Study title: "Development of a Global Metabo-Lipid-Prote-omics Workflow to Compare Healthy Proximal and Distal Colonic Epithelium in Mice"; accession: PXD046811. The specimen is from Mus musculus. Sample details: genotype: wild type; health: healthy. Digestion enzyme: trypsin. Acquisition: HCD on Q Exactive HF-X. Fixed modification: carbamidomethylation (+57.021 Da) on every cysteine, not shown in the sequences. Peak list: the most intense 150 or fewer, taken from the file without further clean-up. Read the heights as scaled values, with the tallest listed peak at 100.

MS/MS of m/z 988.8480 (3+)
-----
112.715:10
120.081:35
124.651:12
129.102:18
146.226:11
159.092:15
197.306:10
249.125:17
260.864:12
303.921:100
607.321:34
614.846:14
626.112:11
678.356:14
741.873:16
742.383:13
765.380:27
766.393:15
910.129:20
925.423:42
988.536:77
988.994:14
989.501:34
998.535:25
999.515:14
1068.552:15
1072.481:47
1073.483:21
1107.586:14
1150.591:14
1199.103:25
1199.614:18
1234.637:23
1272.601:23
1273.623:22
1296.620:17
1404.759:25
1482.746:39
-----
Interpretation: FESTSILQTLSKFPITVFCSAPTAYR, probability 0.90
PTMs: only the fixed ones; Precursor mass error: +4.0 ppm; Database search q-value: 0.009; Taxon: Mus musculus
Matched peaks:
120.081	Imm-F
249.125	a2+
607.321	y5+
678.356	y6+
741.873	y13++
765.380	y7+
925.423	y8+
1072.481	y9+
1073.483	y9+ M+1
1150.591	y20++
1272.601	y11+
1482.746	y13+